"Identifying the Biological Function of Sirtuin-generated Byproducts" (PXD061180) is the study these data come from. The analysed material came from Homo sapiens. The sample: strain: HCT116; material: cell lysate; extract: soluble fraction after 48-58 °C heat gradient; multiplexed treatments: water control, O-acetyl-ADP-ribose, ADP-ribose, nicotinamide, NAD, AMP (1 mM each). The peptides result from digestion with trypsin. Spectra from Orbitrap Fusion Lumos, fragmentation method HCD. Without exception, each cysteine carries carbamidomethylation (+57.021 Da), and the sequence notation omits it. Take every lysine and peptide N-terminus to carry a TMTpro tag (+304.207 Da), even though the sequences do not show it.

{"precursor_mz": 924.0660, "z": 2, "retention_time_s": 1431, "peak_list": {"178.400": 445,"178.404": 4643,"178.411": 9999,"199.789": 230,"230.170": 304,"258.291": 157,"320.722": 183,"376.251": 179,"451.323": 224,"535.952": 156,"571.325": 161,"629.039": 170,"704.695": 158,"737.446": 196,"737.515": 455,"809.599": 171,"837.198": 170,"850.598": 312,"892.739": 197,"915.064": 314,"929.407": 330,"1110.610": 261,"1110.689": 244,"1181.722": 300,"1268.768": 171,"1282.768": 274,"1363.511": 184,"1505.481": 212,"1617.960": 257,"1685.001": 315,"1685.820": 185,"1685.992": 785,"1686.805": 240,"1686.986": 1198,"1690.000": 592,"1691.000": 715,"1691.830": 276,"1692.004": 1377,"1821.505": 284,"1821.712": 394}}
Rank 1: KLEMATNK (0.90)
PTMs: only the fixed ones
Elemental formula: C63[13C]21H146N14[15N]6O22S
Monoisotopic mass: 1846.1168 Da
Mass error: +0.4 ppm
Explained intensity: 9%
Bond coverage: 6 of 7
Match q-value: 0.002
Protein match: Switch-associated protein 70 (SWAP70, Q9UH65)
Location: 523-530
Neutral mass: 1846.117 Da
Order not fixed by the main ion series: E3-M4
Assigned peaks:
451.32: y(1)
737.45: y(4)
737.52: b(1)
850.60: b(2)
915.06: prec-H2O++
1110.61: y(7)
1110.69: b(4)
1181.72: b(5)
1282.77: b(6)